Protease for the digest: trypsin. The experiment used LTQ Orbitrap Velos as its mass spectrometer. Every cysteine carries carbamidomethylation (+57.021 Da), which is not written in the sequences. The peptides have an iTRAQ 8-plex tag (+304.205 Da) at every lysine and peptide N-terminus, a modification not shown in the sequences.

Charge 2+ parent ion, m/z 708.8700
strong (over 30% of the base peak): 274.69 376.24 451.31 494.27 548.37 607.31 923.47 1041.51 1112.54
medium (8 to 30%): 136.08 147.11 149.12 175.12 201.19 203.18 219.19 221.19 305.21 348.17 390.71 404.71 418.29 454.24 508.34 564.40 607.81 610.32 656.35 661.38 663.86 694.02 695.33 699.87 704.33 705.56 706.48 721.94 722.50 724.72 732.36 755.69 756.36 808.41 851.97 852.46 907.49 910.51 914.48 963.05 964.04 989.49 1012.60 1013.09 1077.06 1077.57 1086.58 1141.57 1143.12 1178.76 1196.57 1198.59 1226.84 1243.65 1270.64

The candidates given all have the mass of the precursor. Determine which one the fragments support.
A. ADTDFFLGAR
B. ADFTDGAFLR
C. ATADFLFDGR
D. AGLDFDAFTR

(D)

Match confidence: good, 90%
Peak identities:
175.12 y1
305.21 intact tag
376.24 b1
494.27 y4
661.38 b4
699.87 prec-H2O²⁺
756.36 y6
923.47 b6
1041.51 y9
1141.57 b8